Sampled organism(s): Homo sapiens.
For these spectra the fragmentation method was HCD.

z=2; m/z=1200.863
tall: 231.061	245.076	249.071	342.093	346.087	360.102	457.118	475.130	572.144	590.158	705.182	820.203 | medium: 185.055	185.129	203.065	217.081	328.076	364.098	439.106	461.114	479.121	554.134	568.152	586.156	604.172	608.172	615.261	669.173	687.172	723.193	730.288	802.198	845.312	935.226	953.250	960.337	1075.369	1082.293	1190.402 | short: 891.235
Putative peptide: LAADEDDDDDDEEDDDEDDDD
Match confidence: 99%
Close rivals: none in contention
Mods: none; Matched intensity: 76%; Backbone bonds with an ion: 14 of 20; Source protein: Nucleophosmin (NPM1, P06748); Species: Homo sapiens; Measured neutral mass: 2399.711 Da; Order not shown by the fragments: L1-A2, A3-D6
Fragment matches: [(185.129, "b2"), (217.081, "DE-28 internal"), (231.061, "y2-18"), (245.076, "DE internal"), (249.071, "y2"), (342.093, "DED-18 internal"), (346.087, "y3-18"), (360.102, "DED internal"), (364.098, "y3"), (461.114, "y4-18"), (475.130, "DEDD internal"), (479.121, "y4"), (590.158, "y5-18"), (608.172, "y5"), (615.261, "b6"), (705.182, "y6-18"), (723.193, "y6"), (730.288, "b7"), (820.203, "y7-18"), (845.312, "b8"), (935.226, "y8-18"), (953.250, "y8"), (960.337, "b9"), (1075.369, "b10"), (1082.293, "y9"), (1190.402, "b11")]